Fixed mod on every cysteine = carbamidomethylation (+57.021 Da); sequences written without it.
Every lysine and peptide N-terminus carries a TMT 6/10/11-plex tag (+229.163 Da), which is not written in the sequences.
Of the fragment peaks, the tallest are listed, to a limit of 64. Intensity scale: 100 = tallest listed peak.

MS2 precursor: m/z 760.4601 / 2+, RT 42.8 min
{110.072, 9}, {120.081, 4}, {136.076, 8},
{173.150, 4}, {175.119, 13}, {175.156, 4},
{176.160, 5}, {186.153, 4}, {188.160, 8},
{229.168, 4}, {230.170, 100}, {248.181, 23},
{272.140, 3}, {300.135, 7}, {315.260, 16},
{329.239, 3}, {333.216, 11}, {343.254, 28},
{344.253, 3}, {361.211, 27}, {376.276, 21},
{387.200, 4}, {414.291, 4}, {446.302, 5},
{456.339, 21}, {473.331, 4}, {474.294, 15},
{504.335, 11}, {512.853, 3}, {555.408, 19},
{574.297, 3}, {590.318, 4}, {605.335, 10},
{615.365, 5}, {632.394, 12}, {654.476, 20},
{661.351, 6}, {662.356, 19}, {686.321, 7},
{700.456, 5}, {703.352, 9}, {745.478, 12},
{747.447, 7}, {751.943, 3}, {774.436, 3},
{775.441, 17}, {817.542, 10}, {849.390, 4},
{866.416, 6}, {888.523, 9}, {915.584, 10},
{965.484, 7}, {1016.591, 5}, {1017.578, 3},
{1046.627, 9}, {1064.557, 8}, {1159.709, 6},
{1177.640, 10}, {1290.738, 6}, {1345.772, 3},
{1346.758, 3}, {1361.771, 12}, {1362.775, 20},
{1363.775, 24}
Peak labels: y1 +K = 376.276 | y2 +Q = 504.335 | y3 +Q = 632.394 | y4 +I = 745.478 | y6 +GI = 915.584 | y7 +M = 1046.627 | y8 +I = 1159.709 | b1 +M = 361.211 | b2 +I = 474.294 | b3 +M = 605.335 | b4 +G = 662.356 | b5 +I = 775.441 | b6 +I = 888.523 | b7 +Q = 1016.591 | y3-NH3 = 615.365 | a1 = 333.216 | a2 = 446.302 | a5 = 747.447 | parent-NH3²⁺ = 751.943 | intact tag = 230.170
Proposed peptides:
  MIMGIIQQK, very high
PTMs: only the fixed ones
Molecular formula: C62[13C]8H124N14[15N]2O16S2
Calculated mass: 1518.9032 Da
Backbone bonds with an ion: 8 of 8
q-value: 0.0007
From protein: Protein transport protein Sec24D (SEC24D, O94855)
Residues: 972-980
Residues the ladder does not order: none

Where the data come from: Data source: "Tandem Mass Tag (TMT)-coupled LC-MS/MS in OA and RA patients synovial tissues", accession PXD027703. The sample under study is from Homo sapiens. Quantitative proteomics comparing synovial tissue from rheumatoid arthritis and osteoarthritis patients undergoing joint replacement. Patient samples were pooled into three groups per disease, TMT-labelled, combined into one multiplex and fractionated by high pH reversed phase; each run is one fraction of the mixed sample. The sample: run type: fraction series; material: synovial tissue; mixed groups: rheumatoid arthritis pools and osteoarthritis pools; extract: high pH reversed-phase peptide fraction. The digesting enzyme was trypsin. The fragmentation method was HCD, and the measurements were made on Q Exactive.